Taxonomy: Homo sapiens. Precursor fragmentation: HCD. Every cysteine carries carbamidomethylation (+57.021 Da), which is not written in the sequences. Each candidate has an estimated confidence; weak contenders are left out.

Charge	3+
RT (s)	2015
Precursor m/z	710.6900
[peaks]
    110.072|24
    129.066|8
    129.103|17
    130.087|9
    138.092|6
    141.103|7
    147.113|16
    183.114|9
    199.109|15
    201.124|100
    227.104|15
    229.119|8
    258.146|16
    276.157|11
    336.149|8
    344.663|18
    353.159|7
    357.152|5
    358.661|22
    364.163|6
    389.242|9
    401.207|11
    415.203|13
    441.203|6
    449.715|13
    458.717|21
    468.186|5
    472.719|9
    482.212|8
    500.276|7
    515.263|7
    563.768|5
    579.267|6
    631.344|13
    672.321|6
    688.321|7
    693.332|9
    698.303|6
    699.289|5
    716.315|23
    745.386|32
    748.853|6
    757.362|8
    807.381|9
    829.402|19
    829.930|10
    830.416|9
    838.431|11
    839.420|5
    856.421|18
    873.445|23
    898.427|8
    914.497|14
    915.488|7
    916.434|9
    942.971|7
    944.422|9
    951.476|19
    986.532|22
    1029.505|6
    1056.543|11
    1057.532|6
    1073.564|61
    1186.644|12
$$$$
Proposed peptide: DLPEHTNHLSLQNNQLEK
Estimated confidence: 0.99
PTMs: none | Calculated mass: 2129.0501 Da | Error: -0.9 ppm | Intensity explained: 67% | Bonds covered: 13 of 17 | Protein match: Podocan (PODN, Q7Z5L7) | Protein positions: 93-110 | Organism: Homo sapiens | Order taken from the database: D1-L2, P3-E4, H5-T6, N7-H8
Peak annotations:
a2: 201.12
y9: 1073.56
y6: 745.39
imm(H): 110.07
int. PEHTNH: 716.32
y7: 873.45
y8: 986.53
y16++: 951.48
y7-NH3: 856.42
y1-H2O: 129.10
y1: 147.11
y2-H2O: 258.15
int. PE: 227.10
int. PE-CO: 199.11
y5: 631.34
y10: 1186.64
y14++: 838.43
y9-NH3: 1056.54
y2: 276.16
y14-NH3++: 829.93
b8++: 472.72
b8: 944.42
b14++: 807.38
a8: 916.43
y3: 389.24
y1-NH3: 130.09
b6: 693.33
b2: 229.12
y16-NH3++: 942.97
int. HTN: 353.16
y4-NH3: 500.28
int. PEH: 364.16
b10-H2O++: 563.77
int. QNN: 357.15